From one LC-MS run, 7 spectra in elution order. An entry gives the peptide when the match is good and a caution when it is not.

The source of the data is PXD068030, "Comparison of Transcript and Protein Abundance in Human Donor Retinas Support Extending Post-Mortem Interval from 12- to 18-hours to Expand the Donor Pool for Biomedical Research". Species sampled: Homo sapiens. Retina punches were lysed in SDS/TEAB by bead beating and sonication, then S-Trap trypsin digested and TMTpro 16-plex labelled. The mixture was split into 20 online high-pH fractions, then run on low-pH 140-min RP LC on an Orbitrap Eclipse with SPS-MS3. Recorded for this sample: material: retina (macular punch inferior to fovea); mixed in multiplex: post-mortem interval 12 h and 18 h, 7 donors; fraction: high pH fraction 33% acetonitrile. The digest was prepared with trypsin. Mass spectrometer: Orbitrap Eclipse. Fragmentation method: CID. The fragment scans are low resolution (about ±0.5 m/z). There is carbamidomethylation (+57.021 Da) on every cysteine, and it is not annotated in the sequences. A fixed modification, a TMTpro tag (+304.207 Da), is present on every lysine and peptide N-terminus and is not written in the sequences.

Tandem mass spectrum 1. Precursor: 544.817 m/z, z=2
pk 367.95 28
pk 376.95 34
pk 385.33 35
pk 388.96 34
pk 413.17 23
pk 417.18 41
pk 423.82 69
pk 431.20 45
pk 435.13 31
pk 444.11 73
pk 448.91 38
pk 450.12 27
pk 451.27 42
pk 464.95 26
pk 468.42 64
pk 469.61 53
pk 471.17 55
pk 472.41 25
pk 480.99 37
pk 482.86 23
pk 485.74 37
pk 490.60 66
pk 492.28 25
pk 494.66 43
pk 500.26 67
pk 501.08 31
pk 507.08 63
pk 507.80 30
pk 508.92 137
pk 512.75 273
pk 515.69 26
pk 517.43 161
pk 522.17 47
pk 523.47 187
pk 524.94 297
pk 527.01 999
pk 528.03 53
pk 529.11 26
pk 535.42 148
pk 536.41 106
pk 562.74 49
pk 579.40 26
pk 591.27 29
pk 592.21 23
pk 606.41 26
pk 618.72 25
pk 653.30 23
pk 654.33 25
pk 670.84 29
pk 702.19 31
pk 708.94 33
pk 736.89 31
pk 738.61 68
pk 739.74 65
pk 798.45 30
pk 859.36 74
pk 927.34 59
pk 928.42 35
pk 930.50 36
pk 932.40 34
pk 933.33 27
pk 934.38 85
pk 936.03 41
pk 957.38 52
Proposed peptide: unidentified

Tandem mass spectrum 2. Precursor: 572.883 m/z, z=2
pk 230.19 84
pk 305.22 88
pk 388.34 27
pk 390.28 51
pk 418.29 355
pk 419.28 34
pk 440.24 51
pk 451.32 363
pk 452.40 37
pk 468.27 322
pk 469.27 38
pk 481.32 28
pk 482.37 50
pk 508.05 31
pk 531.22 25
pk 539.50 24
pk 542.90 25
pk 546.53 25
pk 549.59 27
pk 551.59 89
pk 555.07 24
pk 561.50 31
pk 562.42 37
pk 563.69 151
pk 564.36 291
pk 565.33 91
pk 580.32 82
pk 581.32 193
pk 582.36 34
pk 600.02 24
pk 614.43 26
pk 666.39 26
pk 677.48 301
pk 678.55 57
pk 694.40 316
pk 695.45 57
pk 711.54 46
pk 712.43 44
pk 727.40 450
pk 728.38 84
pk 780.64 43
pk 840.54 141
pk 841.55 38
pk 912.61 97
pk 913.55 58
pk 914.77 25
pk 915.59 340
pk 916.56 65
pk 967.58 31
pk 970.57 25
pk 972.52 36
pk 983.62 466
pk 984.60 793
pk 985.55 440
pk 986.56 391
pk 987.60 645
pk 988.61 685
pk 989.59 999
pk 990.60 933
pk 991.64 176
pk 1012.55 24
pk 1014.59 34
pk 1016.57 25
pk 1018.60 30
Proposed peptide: unknown

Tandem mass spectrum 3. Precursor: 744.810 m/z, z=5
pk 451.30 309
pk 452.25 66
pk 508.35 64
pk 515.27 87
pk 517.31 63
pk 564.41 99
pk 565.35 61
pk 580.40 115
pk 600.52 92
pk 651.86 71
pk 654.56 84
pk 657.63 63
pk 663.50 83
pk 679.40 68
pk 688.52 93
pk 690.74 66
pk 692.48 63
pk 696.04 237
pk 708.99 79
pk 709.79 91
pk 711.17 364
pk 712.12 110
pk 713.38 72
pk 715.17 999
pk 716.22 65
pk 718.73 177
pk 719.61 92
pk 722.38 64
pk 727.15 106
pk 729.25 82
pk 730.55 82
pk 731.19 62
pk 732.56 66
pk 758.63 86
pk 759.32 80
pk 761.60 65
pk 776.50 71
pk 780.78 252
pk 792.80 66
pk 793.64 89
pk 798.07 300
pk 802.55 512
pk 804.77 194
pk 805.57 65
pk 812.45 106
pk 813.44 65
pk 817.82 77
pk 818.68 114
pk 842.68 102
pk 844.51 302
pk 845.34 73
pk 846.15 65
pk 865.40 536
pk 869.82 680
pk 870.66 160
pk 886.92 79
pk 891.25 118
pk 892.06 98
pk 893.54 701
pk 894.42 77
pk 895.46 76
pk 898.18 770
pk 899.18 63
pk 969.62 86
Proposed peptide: unidentified

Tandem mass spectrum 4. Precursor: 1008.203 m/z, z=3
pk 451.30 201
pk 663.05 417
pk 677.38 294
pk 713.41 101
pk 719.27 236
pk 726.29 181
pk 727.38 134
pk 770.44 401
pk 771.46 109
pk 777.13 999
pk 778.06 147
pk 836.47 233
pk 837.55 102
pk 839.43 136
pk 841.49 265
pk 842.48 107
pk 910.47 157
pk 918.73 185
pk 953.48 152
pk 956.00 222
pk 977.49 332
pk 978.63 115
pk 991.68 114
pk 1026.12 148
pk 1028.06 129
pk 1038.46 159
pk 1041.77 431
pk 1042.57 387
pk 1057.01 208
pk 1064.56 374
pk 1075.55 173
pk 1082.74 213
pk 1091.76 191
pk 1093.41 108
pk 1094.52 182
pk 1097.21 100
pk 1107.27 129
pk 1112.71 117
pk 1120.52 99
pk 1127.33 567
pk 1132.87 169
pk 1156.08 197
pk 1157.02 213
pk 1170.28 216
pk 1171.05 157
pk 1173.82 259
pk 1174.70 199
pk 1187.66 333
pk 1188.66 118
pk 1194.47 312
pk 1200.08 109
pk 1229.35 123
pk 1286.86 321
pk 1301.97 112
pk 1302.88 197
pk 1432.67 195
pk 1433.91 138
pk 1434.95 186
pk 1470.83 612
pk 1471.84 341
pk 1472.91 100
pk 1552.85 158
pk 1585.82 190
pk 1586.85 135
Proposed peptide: unassigned

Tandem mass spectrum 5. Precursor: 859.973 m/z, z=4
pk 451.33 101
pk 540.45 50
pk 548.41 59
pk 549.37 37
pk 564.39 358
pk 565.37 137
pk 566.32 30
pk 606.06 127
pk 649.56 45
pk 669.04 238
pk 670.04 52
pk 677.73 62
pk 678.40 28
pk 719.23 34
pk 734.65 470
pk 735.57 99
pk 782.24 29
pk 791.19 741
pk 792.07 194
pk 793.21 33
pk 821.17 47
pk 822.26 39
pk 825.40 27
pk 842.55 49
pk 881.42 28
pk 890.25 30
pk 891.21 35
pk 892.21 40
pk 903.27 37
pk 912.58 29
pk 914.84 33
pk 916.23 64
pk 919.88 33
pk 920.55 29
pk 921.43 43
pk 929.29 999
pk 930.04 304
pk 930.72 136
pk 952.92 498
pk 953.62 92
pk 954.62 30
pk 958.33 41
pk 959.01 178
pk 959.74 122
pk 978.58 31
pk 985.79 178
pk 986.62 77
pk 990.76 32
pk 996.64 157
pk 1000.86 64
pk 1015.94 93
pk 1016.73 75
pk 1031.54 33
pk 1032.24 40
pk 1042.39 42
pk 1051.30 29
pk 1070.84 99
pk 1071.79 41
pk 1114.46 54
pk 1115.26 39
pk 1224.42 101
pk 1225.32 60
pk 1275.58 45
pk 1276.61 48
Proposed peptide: YVNSLSELSGLIPMDCIHIPESIIK (confidence 0.98)
Modified residues: only the fixed ones; Molecular formula: C142[13C]14H256N32[15N]4O45S2; Backbone bonds with an ion: 8 of 24; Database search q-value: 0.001; Protein: Protein prune homolog 2 (PRUNE2, Q8WUY3); Taxon: Homo sapiens; Order not shown by the fragments: Y1-L5, S6-L8, G10-L11, P13-I19, P20-I23
Ion assignments:
pk 451.33 101 = y1
pk 540.45 50 = ?
pk 548.41 59 = ?
pk 549.37 37 = ?
pk 564.39 358 = y2
pk 565.37 137 = y2 iso1
pk 566.32 30 = ?
pk 606.06 127 = b8^2
pk 649.56 45 = ?
pk 669.04 238 = ?
pk 670.04 52 = ?
pk 677.73 62 = ?
pk 678.40 28 = ?
pk 719.23 34 = ?
pk 734.65 470 = b11^2
pk 735.57 99 = ?
pk 782.24 29 = ?
pk 791.19 741 = b12^2
pk 792.07 194 = ?
pk 793.21 33 = ?
pk 821.17 47 = ?
pk 822.26 39 = ?
pk 825.40 27 = ?
pk 842.55 49 = ?
pk 881.42 28 = b5
pk 890.25 30 = ?
pk 891.21 35 = ?
pk 892.21 40 = ?
pk 903.27 37 = ?
pk 912.58 29 = ?
pk 914.84 33 = ?
pk 916.23 64 = ?
pk 919.88 33 = ?
pk 920.55 29 = ?
pk 921.43 43 = ?
pk 929.29 999 = y13^2
pk 930.04 304 = ?
pk 930.72 136 = ?
pk 952.92 498 = ?
pk 953.62 92 = b15-H2O^2
pk 954.62 30 = ?
pk 958.33 41 = ?
pk 959.01 178 = ?
pk 959.74 122 = ?
pk 978.58 31 = ?
pk 985.79 178 = y14^2
pk 986.62 77 = ?
pk 990.76 32 = ?
pk 996.64 157 = ?
pk 1000.86 64 = ?
pk 1015.94 93 = ?
pk 1016.73 75 = ?
pk 1031.54 33 = ?
pk 1032.24 40 = ?
pk 1042.39 42 = ?
pk 1051.30 29 = ?
pk 1070.84 99 = y16^2
pk 1071.79 41 = ?
pk 1114.46 54 = ?
pk 1115.26 39 = ?
pk 1224.42 101 = b19^2
pk 1225.32 60 = ?
pk 1275.58 45 = ?
pk 1276.61 48 = ?

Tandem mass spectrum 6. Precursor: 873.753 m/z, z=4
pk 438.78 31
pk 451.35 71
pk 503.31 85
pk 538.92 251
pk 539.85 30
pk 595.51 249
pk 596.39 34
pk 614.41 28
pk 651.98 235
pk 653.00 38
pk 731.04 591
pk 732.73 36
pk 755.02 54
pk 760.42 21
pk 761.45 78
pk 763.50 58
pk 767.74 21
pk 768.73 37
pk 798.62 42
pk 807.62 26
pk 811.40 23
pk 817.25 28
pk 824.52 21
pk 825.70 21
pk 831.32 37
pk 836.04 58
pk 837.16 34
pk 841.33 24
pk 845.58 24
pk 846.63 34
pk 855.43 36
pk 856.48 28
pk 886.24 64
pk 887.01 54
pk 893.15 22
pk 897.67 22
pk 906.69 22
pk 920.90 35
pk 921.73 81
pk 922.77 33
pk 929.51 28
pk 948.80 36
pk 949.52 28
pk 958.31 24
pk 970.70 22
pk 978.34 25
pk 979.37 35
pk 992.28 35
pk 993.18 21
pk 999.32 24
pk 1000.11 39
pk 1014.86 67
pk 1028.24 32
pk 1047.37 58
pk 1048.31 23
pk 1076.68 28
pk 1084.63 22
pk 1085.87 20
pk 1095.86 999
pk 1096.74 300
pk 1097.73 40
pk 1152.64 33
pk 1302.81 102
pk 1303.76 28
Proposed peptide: VMVELEALLPPPGAVPGGAGVWVPGGRPPVLR (confidence 0.90)
Modified residues: only the fixed ones; Molecular formula: C156[13C]7H264N40[15N]2O40S; Backbone bonds with an ion: 7 of 31; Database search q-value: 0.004; Protein: Protein phosphatase 1 regulatory subunit 3F (PPP1R3F, Q6ZSY5); Taxon: Homo sapiens; Order not shown by the fragments: V1-E4, L5-E6, P10-G13, V15-R32
Ion assignments:
pk 438.78 31 = ?
pk 451.35 71 = ?
pk 503.31 85 = b6^2
pk 538.92 251 = b7^2
pk 539.85 30 = ?
pk 595.51 249 = b8^2
pk 596.39 34 = ?
pk 614.41 28 = ?
pk 651.98 235 = b9^2
pk 653.00 38 = ?
pk 731.04 591 = y23^3 or y14^2
pk 732.73 36 = ?
pk 755.02 54 = ?
pk 760.42 21 = ?
pk 761.45 78 = ?
pk 763.50 58 = b4
pk 767.74 21 = ?
pk 768.73 37 = ?
pk 798.62 42 = ?
pk 807.62 26 = ?
pk 811.40 23 = ?
pk 817.25 28 = ?
pk 824.52 21 = ?
pk 825.70 21 = ?
pk 831.32 37 = ?
pk 836.04 58 = ?
pk 837.16 34 = ?
pk 841.33 24 = ?
pk 845.58 24 = ?
pk 846.63 34 = ?
pk 855.43 36 = ?
pk 856.48 28 = ?
pk 886.24 64 = y18^2
pk 887.01 54 = ?
pk 893.15 22 = ?
pk 897.67 22 = ?
pk 906.69 22 = ?
pk 920.90 35 = ?
pk 921.73 81 = y19^2
pk 922.77 33 = ?
pk 929.51 28 = ?
pk 948.80 36 = ?
pk 949.52 28 = ?
pk 958.31 24 = ?
pk 970.70 22 = ?
pk 978.34 25 = ?
pk 979.37 35 = ?
pk 992.28 35 = ?
pk 993.18 21 = ?
pk 999.32 24 = ?
pk 1000.11 39 = ?
pk 1014.86 67 = ?
pk 1028.24 32 = ?
pk 1047.37 58 = ?
pk 1048.31 23 = ?
pk 1076.68 28 = b7
pk 1084.63 22 = ?
pk 1085.87 20 = ?
pk 1095.86 999 = y23^2
pk 1096.74 300 = ?
pk 1097.73 40 = ?
pk 1152.64 33 = ?
pk 1302.81 102 = b9
pk 1303.76 28 = b9 iso1

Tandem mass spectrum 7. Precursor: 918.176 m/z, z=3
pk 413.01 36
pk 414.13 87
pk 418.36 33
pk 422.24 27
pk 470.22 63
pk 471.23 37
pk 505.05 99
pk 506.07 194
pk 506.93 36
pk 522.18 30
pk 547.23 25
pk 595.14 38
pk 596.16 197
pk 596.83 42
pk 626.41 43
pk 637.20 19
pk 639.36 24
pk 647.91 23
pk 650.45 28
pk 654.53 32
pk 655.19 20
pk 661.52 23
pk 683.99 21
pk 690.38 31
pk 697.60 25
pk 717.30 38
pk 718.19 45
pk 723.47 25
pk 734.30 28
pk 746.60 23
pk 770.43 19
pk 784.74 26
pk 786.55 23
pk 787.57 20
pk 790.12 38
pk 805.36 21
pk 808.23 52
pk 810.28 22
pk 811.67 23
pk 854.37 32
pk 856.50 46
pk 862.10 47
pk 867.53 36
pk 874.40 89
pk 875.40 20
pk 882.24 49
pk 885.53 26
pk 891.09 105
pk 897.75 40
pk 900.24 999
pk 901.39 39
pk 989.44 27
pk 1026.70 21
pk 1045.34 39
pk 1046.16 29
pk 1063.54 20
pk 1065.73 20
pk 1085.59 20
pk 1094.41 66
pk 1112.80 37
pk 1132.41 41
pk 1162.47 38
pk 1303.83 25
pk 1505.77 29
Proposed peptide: no confident match